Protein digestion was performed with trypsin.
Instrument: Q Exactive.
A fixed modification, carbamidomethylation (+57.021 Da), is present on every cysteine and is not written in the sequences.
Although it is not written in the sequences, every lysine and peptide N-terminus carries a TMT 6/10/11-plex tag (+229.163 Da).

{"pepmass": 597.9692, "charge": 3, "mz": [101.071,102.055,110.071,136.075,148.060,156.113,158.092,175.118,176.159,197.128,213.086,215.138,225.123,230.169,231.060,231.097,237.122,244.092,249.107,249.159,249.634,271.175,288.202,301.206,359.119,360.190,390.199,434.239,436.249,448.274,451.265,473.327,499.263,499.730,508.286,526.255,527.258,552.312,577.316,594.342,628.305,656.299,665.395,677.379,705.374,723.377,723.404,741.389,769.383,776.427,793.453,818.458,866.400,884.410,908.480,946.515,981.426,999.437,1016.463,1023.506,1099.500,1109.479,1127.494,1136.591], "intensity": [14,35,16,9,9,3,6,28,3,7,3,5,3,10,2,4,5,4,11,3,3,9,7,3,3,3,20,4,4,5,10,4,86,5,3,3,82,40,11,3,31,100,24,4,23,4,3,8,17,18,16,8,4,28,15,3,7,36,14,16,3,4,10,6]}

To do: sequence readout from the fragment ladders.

The precursor at m/z 597.9692 with charge 3+ has a neutral mass of 1790.886 Da.

The y-ion series, read from the C-terminus, with a start of 19.018 (water plus a proton):
y1 175.118: +156.100 = R
y2 288.202: +113.084 = L/I
y3 451.265: +163.063 = Y
y4 552.312: +101.047 = T
y5 665.395: +113.083 = L/I
y6 793.453: +128.058 = Q
y7 908.480: +115.027 = D
y8 1023.506: +115.026 = D
y9 1136.591: +113.085 = L/I
Delta (MH+ - last y): 655.30 = a gap of unknown composition

b series, N-terminal end first, starting from the mass of a proton (1.007):
b1 390.199: +389.192 = C(+57.02) with the terminal +229.16
b2 527.258: +137.059 = H
b3 656.299: +129.041 = E
b4 769.383: +113.084 = L/I
b5 884.410: +115.027 = D
b6 999.437: +115.027 = D
b7 1127.494: +128.057 = Q

Assigned peptide CHELDDQITYLR, theoretical mass 1790.882 Da. Caveat: nothing in these steps tells L from I.

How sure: 0.99
Peak labels: 175.118 [y1], 288.202 [y2], 451.265 [y3], 552.312 [y4], 665.395 [y5], 793.453 [y6], 908.480 [y7], 1023.506 [y8], 1136.591 [y9], 390.199 [b1], 527.258 [b2], 656.299 [b3], 769.383 [b4], 884.410 [b5], 999.437 [b6], 1127.494 [b7], 158.092 [y1-NH3], 271.175 [y2-NH3], 434.239 [y3-NH3], 776.427 [y6-NH3], 866.400 [b5-H2O], 981.426 [b6-H2O], 1109.479 [b7-H2O], 499.263 [a2], 628.305 [a3], 741.389 [a4], 1099.500 [a7], 197.128 [internal-IT-H2O], 215.138 [internal-IT], 231.060 [internal-DD], 244.092 [internal-DQ], 359.119 [internal-DDQ], 101.071 [imm(Q)], 102.055 [imm(E)], 110.071 [imm(H)], 136.075 [imm(Y)], 230.169 [cleaved tag]